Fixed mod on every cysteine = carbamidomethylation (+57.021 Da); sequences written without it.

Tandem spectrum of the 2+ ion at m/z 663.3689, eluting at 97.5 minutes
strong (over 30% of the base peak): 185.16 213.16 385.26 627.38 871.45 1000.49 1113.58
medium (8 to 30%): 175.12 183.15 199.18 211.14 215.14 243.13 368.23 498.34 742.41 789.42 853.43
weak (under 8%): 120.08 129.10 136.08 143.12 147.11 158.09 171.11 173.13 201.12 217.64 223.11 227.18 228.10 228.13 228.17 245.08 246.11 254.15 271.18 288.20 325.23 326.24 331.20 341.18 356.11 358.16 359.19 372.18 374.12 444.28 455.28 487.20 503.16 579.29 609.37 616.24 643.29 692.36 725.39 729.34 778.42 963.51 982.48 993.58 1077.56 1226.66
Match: VILEEDELPLR
Assignment confidence: 0.99
Error: -0.4 ppm
Bonds covered: 10 of 10
Protein: Serine--tRNA ligase (serS, B4EV93)
Location: 248-258
Residues whose order the peaks leave open: none
What each peak is: 175.12 = y1 | 288.20 = y2 | 385.26 = y3 | 498.34 = y4 | 627.38 = y5 | 742.41 = y6 | 871.45 = y7 | 1000.49 = y8 | 1113.58 = y9 | 1226.66 = y10 | 213.16 = b2 | 326.24 = b3 | 455.28 = b4 | 158.09 = y1-NH3 | 271.18 = y2-NH3 | 368.23 = y3-NH3 | 609.37 = y5-H2O | 725.39 = y6-NH3 | 982.48 = y8-H2O | 185.16 = a2 | 183.15 = int(LP-CO) | 199.18 = int(IL-CO) | 211.14 = int(LP) | 215.14 = int(LE-CO) | 227.18 = int(IL) | 243.13 = int(LE) | 245.08 = int(ED) | 356.11 = int(EED-H2O) | 358.16 = int(DEL) | 372.18 = int(LEE) | 374.12 = int(EED) | 487.20 = int(LEED) | 503.16 = int(EEDE)

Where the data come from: The study covers Candida albicans and Proteus mirabilis HI4320. Sample details: strain: HI4320; medium: KBM cell culture medium; treatment: none (unconditioned medium); time: 5 h. Enzyme: trypsin. The peptides were measured on Q Exactive HF.